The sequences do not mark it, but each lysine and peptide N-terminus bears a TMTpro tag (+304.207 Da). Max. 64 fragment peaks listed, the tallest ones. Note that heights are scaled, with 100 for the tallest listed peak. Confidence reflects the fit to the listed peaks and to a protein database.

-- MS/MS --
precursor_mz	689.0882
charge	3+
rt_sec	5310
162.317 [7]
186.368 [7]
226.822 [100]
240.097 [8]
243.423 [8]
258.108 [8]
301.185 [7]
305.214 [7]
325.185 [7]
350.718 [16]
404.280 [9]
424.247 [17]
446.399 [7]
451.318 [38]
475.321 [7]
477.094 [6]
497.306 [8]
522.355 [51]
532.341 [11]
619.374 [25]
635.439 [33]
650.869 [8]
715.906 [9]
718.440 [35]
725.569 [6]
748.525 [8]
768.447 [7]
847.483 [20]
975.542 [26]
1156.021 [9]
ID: NLSVEQLTQLIAK
Probability: 99%
Chemical formula: C80[13C]14H163N19[15N]4O27
Theoretical neutral mass: 2064.2440 Da
Explained intensity: 52%
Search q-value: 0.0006
Precursor neutral mass: 2064.243 Da
Residues whose order the peaks leave open: N1-L2, L7-Q9
Fragment annotation:
  240.097 internal-EQ-H2O
  258.108 internal-EQ
  305.214 intact tag
  451.318 y1
  522.355 y2
  532.341 b2
  619.374 b3
  635.439 y3
  718.440 b4
  748.525 y4
  847.483 b5
  975.542 b6

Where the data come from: The protease here was trypsin. Instrument = Orbitrap Fusion Lumos.